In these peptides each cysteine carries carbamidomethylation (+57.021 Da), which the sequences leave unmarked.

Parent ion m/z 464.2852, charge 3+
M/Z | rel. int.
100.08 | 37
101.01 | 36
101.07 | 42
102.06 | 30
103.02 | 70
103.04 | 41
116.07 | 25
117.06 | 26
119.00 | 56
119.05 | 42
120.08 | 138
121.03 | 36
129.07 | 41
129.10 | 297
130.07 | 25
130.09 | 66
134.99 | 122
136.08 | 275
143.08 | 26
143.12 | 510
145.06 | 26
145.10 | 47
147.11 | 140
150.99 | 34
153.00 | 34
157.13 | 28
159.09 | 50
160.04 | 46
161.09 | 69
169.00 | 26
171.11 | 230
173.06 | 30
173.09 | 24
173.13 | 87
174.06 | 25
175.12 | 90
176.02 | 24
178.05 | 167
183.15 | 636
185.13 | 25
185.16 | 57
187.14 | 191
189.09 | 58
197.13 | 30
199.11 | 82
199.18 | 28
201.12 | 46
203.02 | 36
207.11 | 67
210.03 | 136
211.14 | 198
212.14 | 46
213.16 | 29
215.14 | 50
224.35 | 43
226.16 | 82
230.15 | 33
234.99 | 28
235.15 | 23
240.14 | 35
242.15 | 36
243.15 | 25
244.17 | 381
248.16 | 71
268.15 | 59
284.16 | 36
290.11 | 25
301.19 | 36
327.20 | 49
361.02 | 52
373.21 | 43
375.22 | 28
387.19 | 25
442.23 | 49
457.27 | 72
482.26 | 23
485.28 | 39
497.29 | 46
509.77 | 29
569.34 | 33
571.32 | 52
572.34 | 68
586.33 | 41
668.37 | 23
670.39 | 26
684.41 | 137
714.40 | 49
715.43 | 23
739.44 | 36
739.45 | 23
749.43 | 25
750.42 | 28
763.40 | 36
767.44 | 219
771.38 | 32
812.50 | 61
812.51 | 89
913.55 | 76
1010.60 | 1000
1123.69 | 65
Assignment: AVPLPTKLNNVPK
Reliability: 99%
Formula: C64H111N17O17; Calculated mass: 1389.8344 Da; Backbone bonds with an ion: 10 of 12; Protein match: Guanine nucleotide exchange factor SRM1 (SRM1, P21827); Species: Saccharomyces cerevisiae; Measured neutral mass: 1389.834 Da; Order taken from the database: A1-V2, N10-V11
Peak identities:
129.10: y1-18
130.09: y1-17
143.12: a2
147.11: y1
171.11: b2
226.16: y2-18
244.17: y2
327.20: int. PTK
457.27: y4
497.29: y9-17^2
571.32: y5
668.37: int. PTKLNN
684.41: y6
812.50: y7
913.55: y8
1010.60: y9
1123.69: y10

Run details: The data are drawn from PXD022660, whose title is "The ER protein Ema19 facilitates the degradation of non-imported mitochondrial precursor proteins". The study's record names Chlamydomonas reinhardtii and Saccharomyces cerevisiae. Sample details: material: cell lysate; medium: full medium with 2% glucose; extract: GFP-Trap co-immunoprecipitation, on-bead tryptic digest. Cleavage enzyme: trypsin. Source instrument: Q Exactive HF. Multiply charged fragments may be listed at their singly charged m/z, since the data were charge-deconvoluted.